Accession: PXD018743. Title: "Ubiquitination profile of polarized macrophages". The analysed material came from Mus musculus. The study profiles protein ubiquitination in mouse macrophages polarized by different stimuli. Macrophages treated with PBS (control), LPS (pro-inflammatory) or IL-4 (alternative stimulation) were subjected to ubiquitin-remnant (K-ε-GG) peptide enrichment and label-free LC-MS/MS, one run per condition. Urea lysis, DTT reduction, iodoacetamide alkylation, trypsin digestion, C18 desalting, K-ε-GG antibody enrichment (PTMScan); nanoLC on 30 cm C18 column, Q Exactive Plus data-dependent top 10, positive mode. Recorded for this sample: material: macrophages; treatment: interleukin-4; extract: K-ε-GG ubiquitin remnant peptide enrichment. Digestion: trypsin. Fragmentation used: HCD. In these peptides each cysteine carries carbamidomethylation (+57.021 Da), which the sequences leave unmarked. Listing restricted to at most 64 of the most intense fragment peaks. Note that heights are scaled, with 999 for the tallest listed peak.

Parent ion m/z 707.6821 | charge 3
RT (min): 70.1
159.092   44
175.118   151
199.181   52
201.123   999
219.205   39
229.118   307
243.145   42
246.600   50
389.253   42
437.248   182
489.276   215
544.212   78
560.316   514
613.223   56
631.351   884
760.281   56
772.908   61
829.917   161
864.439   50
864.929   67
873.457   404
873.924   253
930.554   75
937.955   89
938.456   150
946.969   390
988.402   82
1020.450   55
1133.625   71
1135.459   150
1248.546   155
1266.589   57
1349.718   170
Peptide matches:
- DLFSDGHSEFLK[+114.0429]AASNLR (99%)
Mods: a diglycine remnant of ubiquitin on K12 | Monoisotopic mass: 2120.0287 Da | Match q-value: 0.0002 | Measured neutral mass: 2120.024 Da
Peak labels: y1 175.118, y4 489.276, y5 560.316, y6 631.351, y7^2+ 437.248, y9 1133.625, y11 1349.718, y14^2+ 829.917, y16^2+ 946.969, b2 229.118, b9 988.402, b10 1135.459, b11 1248.546, y15-18^2+ 864.439, y15-17^2+ 864.929, y16-18^2+ 937.955, y16-17^2+ 938.456, a2 201.123